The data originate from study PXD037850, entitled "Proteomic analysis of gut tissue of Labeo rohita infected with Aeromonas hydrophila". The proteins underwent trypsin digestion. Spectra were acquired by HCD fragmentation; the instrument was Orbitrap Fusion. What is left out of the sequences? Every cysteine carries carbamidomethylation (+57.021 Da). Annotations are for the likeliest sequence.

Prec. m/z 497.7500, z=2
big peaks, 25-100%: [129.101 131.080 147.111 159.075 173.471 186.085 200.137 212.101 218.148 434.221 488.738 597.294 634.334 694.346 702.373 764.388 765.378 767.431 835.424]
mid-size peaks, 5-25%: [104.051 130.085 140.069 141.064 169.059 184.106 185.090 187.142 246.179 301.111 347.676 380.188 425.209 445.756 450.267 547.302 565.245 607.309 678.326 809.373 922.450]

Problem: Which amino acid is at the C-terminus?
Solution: That is lysine (K).

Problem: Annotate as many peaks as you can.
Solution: 104.05 -> imm. M, 129.10 -> y(1)-H2O, 130.09 -> y(1)-NH3, 147.11 -> y(1), 200.14 -> y(2)-H2O, 212.10 -> b(2)-H2O, 218.15 -> y(2), 434.22 -> y(4), 488.74 -> parent-H2O^2, 547.30 -> y(5), 634.33 -> y(6), 765.38 -> y(7)

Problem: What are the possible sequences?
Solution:
- QTMSISEAK - 99%

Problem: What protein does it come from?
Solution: Epiplakin-like protein (ROHU_003980, A0A498NQT4), residues 1571 to 1579 (other genes whose proteins hold it: 1).

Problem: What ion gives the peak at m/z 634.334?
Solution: The identity of the m/z 634.334 peak is y(6): the last 6 residues (SISEAK), charge 1+.

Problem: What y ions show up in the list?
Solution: y1, y2, y4, y5, y6 and y7.